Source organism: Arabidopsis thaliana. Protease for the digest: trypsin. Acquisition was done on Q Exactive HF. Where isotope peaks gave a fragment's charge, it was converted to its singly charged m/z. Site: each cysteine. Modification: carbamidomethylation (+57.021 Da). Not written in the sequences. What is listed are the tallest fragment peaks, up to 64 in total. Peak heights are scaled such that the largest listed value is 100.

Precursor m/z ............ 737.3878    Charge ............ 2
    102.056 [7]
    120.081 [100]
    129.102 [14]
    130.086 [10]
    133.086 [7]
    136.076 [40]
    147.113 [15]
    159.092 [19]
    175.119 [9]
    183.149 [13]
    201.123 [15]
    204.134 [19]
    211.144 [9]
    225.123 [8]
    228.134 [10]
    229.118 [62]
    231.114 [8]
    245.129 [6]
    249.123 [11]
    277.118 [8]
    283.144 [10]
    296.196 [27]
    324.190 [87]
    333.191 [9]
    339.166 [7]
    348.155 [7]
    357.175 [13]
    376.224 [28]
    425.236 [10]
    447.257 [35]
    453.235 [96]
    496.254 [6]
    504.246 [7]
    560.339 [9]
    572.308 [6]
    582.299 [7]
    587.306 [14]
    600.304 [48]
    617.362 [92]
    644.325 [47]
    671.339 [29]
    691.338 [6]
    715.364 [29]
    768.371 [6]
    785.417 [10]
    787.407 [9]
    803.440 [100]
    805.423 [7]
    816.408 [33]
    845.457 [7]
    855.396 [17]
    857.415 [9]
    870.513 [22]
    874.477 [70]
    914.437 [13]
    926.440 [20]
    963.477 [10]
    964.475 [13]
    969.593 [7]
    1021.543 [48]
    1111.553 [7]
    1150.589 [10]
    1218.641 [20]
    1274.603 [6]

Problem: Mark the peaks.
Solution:
147.113 y1
204.134 y2
447.257 y5
560.339 y6
617.362 y7
803.440 y8
874.477 y9
1021.543 y10
1150.589 y11
225.123 b2
324.190 b3
453.235 b4
600.304 b5
671.339 b6
857.415 b7
914.437 b8
129.102 y1-H2O
130.086 y1-NH3
296.196 a3
425.236 a4
572.308 a5
201.123 int. VE-CO
229.118 int. VE
249.123 int. EF-CO
277.118 int. EF
348.155 int. EFA
102.056 imm E
120.081 imm F
159.092 imm W

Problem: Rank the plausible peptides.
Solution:
1. (-17.03)-QLVEFAWGLAATGK - 99%

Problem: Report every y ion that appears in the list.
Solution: y1, y2, y5, y6, y7, y8, y9, y10 and y11.

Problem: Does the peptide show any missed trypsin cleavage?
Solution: No missed sites.

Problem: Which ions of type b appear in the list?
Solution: b2, b3, b4, b5, b6, b7 and b8.

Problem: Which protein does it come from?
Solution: UDP-glycosyltransferase 85A2 (UGT85A2, Q9ZWJ3), residues 311 to 324 (shared; other genes: 4).